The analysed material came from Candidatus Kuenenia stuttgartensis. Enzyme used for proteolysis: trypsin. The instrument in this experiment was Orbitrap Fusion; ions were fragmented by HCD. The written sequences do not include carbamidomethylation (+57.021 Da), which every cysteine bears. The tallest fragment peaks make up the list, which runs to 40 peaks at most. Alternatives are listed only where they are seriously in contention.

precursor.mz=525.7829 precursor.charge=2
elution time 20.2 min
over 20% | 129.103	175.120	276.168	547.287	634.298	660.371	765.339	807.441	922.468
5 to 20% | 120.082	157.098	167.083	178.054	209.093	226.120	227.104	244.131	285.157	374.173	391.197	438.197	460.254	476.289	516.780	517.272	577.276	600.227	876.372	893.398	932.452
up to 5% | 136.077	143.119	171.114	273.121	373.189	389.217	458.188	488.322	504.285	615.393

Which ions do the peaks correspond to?
175.120 → y1 +R
389.217 → y3 +VD
460.254 → y4 +A
547.287 → y5 +S
660.371 → y6 +L
807.441 → y7 +F
922.468 → y8 +D
244.131 → b2 +KD
391.197 → b3 +F
504.285 → b4 +L
273.121 → y2-NH3
226.120 → b2-H2O
227.104 → b2-NH3
373.189 → b3-H2O
374.173 → b3-NH3
476.289 → a4
516.780 → precursor-H2O^2+
517.272 → precursor-NH3^2+
143.119 → int(AV-CO)
171.114 → int(AV)
120.082 → immonium F

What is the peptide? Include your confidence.
  KDFLSAVDR - 99%

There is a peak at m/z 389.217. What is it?
Assignment for m/z 389.217: y3, i.e. the last 3 residues (VDR), charge 1+.

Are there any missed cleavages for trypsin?
1, after K1.

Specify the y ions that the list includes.
y1, y3, y4, y5, y6, y7 and y8.